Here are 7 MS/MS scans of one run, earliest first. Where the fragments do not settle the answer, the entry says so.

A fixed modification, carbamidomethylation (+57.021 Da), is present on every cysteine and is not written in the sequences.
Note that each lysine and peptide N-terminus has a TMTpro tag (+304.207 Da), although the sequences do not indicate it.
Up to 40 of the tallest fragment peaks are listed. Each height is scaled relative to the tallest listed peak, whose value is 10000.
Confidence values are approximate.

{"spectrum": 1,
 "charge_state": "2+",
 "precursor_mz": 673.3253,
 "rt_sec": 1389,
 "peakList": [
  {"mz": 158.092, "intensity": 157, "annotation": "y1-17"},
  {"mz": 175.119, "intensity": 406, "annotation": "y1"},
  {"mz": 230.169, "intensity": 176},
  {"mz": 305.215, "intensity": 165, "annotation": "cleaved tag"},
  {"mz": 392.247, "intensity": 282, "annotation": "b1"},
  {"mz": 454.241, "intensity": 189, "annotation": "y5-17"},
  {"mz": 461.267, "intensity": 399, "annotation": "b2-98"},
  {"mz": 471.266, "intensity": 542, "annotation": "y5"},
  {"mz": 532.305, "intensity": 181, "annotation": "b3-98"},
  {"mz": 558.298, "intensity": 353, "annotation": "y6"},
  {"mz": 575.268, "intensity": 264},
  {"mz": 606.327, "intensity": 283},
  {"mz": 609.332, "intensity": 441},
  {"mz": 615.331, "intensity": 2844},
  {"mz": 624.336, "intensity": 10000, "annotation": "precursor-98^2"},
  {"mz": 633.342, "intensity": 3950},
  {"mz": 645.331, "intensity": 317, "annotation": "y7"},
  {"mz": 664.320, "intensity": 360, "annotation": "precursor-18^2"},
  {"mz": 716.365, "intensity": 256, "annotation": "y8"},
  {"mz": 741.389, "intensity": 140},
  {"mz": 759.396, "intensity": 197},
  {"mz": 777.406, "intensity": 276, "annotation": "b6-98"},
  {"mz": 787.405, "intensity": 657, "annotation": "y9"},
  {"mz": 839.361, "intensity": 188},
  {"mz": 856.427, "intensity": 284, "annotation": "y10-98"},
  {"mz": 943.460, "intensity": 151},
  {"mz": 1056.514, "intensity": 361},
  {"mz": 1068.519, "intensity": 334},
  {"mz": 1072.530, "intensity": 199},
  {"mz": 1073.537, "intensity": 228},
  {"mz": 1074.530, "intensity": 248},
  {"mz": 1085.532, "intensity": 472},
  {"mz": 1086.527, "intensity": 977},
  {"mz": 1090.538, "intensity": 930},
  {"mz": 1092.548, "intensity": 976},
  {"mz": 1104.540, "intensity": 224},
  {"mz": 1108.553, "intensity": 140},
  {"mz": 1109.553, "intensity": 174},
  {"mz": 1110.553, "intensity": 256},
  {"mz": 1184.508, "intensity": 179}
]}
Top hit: SS(ph)AASSPAAGR (confidence 95%)
Elemental formula: C45[13C]7H90N15[15N]2O22P | Calculated monoisotopic mass: 1344.6359 Da | Protein: Transcription factor SOX-4 (SOX4, Q06945) | Position in protein: 343-353 | Protein's organism: Homo sapiens | Measured neutral mass: 1344.636 Da

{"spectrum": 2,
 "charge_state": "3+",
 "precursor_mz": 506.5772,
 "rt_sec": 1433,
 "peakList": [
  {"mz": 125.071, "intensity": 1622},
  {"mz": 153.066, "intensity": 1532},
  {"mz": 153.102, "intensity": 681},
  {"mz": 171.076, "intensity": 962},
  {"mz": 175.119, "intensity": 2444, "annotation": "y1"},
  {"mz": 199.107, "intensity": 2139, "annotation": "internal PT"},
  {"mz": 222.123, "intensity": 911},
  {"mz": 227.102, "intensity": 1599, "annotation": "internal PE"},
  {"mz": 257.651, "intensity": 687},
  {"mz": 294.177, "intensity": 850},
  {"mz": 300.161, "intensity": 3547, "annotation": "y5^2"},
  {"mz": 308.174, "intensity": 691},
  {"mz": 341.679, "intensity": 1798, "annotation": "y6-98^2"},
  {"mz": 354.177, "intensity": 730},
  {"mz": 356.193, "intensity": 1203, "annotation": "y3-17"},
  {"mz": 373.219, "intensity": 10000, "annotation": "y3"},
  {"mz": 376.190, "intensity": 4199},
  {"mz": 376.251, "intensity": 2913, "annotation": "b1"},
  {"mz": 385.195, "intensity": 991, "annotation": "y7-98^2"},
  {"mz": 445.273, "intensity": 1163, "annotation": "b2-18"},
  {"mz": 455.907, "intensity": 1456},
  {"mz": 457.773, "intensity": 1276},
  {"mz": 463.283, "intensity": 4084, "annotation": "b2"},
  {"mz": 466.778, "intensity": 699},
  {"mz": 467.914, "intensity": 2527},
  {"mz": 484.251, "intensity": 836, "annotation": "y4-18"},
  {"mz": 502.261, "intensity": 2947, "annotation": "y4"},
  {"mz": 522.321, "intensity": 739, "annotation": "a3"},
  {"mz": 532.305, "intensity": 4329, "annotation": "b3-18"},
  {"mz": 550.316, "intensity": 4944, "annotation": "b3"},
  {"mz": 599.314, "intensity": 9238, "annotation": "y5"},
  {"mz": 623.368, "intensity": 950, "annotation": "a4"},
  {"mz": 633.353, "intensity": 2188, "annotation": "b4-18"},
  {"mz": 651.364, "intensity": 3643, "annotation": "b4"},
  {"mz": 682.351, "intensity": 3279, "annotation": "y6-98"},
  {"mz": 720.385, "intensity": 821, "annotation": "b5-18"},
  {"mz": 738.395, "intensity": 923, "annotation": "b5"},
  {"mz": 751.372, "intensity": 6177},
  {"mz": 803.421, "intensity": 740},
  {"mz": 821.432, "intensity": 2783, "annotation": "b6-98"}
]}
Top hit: ASSTST(ph)PEPTR (confidence 99%)
Elemental formula: C53[13C]7H102N15[15N]2O26P | Calculated monoisotopic mass: 1516.7095 Da | Protein: Protein enabled homolog (ENAH, Q8N8S7) | Position in protein: 484-494 | Protein's organism: Homo sapiens | Measured neutral mass: 1516.710 Da

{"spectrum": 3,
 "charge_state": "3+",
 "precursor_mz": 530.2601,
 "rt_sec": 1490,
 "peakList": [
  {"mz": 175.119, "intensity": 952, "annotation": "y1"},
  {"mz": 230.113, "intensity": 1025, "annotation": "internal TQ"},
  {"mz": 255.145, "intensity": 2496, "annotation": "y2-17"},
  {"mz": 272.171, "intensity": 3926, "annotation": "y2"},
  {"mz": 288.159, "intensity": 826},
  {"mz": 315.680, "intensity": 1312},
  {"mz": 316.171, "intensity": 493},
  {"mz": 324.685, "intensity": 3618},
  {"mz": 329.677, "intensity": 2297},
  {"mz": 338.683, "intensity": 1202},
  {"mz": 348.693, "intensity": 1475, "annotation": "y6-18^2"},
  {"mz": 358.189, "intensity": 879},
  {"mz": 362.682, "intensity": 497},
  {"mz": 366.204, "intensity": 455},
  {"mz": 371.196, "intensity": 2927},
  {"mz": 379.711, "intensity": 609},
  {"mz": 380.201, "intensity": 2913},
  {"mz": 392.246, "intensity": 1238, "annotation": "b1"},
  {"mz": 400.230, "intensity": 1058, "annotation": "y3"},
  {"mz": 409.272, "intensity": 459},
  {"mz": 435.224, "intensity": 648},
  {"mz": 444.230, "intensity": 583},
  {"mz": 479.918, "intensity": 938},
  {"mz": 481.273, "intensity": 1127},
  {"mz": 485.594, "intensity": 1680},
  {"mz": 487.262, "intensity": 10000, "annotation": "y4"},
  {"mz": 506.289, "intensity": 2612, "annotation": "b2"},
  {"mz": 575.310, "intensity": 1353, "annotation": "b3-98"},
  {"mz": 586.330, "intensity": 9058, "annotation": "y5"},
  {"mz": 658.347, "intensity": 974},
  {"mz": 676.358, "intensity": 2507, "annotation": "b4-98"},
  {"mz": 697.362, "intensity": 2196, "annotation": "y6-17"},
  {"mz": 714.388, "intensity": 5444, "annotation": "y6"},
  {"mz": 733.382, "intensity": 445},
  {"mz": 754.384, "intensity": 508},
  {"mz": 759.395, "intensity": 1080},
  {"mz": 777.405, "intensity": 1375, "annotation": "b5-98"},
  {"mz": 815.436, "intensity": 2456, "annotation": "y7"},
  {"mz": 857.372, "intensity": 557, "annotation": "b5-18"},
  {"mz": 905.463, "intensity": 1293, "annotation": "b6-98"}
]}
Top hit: SNS(ph)TTQVSQPR (confidence 98%)
Elemental formula: C55[13C]7H107N18[15N]2O26P | Calculated monoisotopic mass: 1587.7579 Da | Protein: Centrosomal protein of 131 kDa (CEP131, Q9UPN4) | Position in protein: 76-86 | Protein's organism: Homo sapiens | Measured neutral mass: 1587.758 Da

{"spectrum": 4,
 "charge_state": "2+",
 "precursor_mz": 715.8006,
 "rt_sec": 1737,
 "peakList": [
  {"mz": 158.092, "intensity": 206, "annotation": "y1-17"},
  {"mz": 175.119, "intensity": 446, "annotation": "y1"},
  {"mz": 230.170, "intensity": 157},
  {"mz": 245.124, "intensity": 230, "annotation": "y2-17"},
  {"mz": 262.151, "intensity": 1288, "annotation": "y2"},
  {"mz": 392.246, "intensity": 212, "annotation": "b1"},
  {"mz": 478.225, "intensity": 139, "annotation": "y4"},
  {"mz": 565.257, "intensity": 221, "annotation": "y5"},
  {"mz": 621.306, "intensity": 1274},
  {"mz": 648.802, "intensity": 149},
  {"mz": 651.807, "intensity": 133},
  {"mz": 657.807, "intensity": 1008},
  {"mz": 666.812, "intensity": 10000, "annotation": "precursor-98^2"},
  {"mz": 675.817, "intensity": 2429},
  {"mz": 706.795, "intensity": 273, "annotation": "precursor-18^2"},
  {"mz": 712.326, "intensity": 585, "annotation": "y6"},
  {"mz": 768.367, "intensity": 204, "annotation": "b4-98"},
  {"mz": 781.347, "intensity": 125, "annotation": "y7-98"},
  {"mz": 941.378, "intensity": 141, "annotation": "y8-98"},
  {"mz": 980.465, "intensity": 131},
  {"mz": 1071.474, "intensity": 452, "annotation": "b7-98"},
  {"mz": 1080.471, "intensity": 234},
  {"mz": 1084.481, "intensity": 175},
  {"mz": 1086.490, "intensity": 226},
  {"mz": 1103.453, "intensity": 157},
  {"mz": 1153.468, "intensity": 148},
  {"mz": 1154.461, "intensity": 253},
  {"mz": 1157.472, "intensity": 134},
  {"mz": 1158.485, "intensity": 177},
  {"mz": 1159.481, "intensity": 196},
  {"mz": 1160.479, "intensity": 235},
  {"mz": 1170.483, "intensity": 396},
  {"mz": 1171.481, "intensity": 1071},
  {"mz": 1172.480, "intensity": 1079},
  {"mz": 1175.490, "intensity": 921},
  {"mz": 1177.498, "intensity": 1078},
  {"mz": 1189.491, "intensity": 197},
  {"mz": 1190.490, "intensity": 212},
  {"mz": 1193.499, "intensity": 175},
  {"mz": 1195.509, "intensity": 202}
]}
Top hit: SCS(ph)FSSESR (confidence 99%)
Elemental formula: C48[13C]7H89N14[15N]2O24PS | Calculated monoisotopic mass: 1429.5870 Da | Protein: DENN domain-containing protein 4C (DENND4C, Q5VZ89) | Position in protein: 1044-1052 | Protein's organism: Homo sapiens | Measured neutral mass: 1429.587 Da

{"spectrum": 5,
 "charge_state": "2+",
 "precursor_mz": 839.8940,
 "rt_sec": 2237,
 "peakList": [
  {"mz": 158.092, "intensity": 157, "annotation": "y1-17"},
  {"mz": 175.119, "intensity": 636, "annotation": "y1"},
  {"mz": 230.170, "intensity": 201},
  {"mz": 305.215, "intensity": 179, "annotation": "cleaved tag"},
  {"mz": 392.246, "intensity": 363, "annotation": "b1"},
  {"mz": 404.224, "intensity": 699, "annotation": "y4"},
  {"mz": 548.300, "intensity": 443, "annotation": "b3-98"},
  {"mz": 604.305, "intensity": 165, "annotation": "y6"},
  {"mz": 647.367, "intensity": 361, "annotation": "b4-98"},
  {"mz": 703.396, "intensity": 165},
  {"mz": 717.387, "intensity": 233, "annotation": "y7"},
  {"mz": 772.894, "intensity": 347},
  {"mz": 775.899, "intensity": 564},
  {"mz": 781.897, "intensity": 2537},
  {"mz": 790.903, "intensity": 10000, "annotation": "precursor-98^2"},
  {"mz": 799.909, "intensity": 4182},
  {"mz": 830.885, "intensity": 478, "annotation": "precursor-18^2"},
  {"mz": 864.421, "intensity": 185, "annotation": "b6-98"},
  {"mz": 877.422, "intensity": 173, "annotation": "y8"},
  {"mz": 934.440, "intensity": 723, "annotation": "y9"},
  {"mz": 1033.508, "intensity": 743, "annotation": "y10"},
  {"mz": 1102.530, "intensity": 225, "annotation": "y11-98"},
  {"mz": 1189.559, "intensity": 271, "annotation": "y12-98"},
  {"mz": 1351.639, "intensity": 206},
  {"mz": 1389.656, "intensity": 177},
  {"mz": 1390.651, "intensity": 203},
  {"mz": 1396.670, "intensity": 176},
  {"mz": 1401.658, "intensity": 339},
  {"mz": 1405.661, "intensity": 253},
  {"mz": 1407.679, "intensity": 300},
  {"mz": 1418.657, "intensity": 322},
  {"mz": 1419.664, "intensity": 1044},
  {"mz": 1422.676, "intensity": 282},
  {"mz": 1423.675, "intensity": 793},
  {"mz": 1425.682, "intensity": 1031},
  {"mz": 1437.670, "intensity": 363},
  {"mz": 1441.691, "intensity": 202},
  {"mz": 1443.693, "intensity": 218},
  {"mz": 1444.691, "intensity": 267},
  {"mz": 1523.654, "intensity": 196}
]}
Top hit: SSS(ph)VGCLAEASAR (confidence 80%) / SS(ph)SVGCLAEASAR (confidence 20%)
The fragments leave the site open.
Protein: Transcription factor HIVEP3 (HIVEP3, Q5T1R4) | Position in protein: 2352-2364 | Protein's organism: Homo sapiens | Measured neutral mass: 1677.773 Da

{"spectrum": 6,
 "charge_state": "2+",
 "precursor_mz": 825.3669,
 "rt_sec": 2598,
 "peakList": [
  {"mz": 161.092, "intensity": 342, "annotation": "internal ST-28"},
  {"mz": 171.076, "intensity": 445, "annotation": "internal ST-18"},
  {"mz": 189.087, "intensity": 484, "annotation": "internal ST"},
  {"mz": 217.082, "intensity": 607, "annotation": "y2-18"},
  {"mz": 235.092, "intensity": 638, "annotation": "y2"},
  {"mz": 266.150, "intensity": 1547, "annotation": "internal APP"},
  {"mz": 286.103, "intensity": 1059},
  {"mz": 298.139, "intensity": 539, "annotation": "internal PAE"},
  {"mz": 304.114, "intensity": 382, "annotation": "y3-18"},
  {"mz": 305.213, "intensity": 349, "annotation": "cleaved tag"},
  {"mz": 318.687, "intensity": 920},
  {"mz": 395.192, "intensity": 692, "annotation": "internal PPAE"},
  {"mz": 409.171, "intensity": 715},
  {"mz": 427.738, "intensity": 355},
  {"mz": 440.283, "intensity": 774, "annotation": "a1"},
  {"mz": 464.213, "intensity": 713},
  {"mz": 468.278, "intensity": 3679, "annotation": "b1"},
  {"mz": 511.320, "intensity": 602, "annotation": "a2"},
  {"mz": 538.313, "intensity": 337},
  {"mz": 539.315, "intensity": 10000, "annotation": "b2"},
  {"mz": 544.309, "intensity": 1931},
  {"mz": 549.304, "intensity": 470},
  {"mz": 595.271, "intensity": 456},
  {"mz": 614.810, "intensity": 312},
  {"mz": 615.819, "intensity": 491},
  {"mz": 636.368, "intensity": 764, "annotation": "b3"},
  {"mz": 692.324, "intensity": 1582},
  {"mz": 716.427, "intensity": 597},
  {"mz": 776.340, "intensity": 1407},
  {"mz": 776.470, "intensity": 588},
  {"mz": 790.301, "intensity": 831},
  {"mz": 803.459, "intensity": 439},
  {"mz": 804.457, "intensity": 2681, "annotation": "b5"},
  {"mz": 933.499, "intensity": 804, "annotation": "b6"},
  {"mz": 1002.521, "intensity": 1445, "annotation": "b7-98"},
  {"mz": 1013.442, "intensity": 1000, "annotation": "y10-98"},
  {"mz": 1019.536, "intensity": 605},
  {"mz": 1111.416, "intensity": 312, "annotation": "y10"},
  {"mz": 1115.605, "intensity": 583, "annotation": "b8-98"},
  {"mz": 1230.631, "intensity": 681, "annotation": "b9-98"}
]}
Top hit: YAPPAES(ph)LDSTD (confidence 99%)
Elemental formula: C62[13C]7H106N13[15N]2O29P | Calculated monoisotopic mass: 1648.7194 Da | Protein: Zinc finger CCHC domain-containing protein 14 (ZCCHC14, Q8WYQ9) | Position in protein: 938-949 | Protein's organism: Homo sapiens | Measured neutral mass: 1648.719 Da

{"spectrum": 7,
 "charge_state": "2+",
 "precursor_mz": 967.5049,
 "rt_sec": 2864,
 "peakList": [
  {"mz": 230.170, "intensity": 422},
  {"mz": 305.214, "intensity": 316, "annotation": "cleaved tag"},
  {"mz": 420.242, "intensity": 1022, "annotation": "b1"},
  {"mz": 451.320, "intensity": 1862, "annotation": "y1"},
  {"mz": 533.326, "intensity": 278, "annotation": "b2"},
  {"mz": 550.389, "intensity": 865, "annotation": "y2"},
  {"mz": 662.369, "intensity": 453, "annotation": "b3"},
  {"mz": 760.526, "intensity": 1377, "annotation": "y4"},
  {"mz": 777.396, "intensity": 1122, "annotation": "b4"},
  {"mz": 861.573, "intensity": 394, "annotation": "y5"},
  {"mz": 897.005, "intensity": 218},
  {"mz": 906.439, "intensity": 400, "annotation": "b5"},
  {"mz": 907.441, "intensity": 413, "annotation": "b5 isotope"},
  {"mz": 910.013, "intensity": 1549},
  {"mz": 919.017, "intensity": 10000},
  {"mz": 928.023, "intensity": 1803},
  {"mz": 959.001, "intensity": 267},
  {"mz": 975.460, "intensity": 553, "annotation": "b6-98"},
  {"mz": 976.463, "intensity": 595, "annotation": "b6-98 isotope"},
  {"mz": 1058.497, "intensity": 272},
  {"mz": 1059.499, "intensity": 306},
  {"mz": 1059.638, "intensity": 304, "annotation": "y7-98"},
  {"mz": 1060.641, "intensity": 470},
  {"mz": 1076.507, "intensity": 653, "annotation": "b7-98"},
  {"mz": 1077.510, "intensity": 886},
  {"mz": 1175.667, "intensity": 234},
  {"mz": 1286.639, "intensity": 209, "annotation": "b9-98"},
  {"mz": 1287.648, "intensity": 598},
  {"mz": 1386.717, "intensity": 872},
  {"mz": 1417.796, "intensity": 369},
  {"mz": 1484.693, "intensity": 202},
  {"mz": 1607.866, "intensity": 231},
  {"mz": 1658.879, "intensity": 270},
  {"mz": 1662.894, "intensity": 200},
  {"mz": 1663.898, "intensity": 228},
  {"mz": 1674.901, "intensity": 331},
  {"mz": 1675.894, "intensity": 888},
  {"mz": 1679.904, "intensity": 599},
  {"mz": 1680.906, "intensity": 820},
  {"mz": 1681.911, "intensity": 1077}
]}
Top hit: DLEDES(ph)TPIVK (confidence 95%)
Elemental formula: C69[13C]14H139N14[15N]4O31P | Calculated monoisotopic mass: 1932.9942 Da | Protein: Endoplasmic reticulum transmembrane helix translocase (ATP13A1, Q9HD20) | Position in protein: 940-950 | Protein's organism: Homo sapiens | Measured neutral mass: 1932.995 Da

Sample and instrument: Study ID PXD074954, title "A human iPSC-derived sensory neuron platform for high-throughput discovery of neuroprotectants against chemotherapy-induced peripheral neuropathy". Sample source (organism): Homo sapiens. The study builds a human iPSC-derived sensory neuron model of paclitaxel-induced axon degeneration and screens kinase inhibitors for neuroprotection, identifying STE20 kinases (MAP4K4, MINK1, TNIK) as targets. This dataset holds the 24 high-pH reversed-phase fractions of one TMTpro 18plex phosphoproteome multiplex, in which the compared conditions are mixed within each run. Experimental condition: run type: fraction series; extract: Fe-NTA phosphopeptide enrichment; fraction: 19. Protease for the digest: trypsin. Fragment spectra were generated by HCD and measured on Orbitrap Ascend.